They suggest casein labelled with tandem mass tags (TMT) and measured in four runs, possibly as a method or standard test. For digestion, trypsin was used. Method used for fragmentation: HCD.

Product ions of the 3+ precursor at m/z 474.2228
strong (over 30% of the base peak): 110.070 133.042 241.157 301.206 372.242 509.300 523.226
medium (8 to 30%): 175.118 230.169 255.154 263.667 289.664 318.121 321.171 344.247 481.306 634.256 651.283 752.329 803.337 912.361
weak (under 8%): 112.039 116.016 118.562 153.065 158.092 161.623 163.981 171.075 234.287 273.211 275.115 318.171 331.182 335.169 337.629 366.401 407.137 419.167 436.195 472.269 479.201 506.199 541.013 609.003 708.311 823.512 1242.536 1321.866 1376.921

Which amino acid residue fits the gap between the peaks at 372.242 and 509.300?
Gap of 137.058 observed, consistent with residue mass 137.059 for histidine (H).

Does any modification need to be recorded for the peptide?
Yes, it carries a TMT 6/10/11-plex tag on the N-terminus, carbamidomethylation on C4 and carbamidomethylation on C9.

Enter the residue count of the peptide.
10 residues long.

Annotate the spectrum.
175.12 y1
436.20 y3
523.23 y4
651.28 y5
752.33 y6
912.36 y7
301.21 b1
372.24 b2
509.30 b3
255.15 b3++
335.17 b4++
158.09 y1-NH3
318.12 y2-NH3
419.17 y3-NH3
506.20 y4-NH3
634.26 y5-NH3
273.21 a1
344.25 a2
481.31 a3
110.07 imm(H)
133.04 imm(C(cam))
230.17 cleaved tag

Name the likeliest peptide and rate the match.
[TMT6plex]-AAHC[Carbamidomethyl]TQSTC[Carbamidomethyl]R, probability 0.99

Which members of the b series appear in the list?
b1, b2, b3 and b4.

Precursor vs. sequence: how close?
The theoretical m/z is 474.2256, which gives an error of -5.9 ppm.

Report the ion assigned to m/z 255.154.
The signal at m/z 255.154 corresponds to b3++, namely the first 3 residues (AAH), charge 2+.

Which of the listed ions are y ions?
y1, y3, y4, y5, y6 and y7.